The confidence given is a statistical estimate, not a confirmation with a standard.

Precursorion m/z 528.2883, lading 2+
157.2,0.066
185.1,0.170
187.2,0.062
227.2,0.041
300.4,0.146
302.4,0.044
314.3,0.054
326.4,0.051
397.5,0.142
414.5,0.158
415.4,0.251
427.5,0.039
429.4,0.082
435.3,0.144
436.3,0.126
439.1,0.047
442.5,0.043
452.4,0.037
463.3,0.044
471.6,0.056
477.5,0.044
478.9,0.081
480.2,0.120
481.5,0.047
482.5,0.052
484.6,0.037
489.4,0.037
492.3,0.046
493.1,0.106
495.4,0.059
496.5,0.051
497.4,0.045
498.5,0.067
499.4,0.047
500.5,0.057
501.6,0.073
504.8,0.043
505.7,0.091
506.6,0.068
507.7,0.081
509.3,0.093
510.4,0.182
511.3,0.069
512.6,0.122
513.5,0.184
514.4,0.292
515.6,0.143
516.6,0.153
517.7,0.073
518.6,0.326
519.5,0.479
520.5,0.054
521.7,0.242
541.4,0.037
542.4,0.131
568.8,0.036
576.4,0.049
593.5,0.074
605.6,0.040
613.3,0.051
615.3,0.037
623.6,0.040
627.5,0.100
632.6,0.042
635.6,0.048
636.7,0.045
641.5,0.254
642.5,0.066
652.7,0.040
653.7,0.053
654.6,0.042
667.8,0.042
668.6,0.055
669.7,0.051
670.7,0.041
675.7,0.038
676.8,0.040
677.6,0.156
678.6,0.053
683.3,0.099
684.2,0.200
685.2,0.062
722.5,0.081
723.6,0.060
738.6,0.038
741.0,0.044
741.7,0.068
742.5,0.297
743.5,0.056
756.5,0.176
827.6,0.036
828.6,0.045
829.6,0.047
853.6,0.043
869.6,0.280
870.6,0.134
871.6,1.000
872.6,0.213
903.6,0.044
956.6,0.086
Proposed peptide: ALEDLVDFK(+6.02)
Probability correct: 99%
Not ruled out: none close
Monoisotopic mass: 1054.5642 Da
Mass error: -2.0 ppm
Intensity explained: 39%
Bond coverage: 8 of 8
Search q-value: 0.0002
Protein match: Proliferation marker protein Ki-67 (MKI67, P46013)
Position in protein: 2555-2563
Species: Homo sapiens
Interpreted peaks: 157.2 is a_2, 185.1 is b_2, 300.4 is y_2, 415.4 is y_3, 429.4 is b_4, 493.1 is y_8^2, 514.4 is y_4, 519.5 is parent-H2O^2, 542.4 is b_5, 627.5 is y_5, 641.5 is b_6, 642.5 is b_6 M+1, 742.5 is y_6, 743.5 is y_6 M+1, 756.5 is b_7, 853.6 is y_7-H2O, 871.6 is y_7, 872.6 is y_7 M+1, 903.6 is b_8

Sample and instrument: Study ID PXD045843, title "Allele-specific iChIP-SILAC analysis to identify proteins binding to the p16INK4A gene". The origin of the sample is Homo sapiens. Sample conditions: strain: HCT116; material: cells; treatment: anti-FLAG immunoprecipitation (iChIP of p16INK4A locus). Digestion of the proteins employed trypsin. Instrument used: LTQ Orbitrap Velos. Fragmentation used: CID. Fragment tolerance: 0.5 m/z.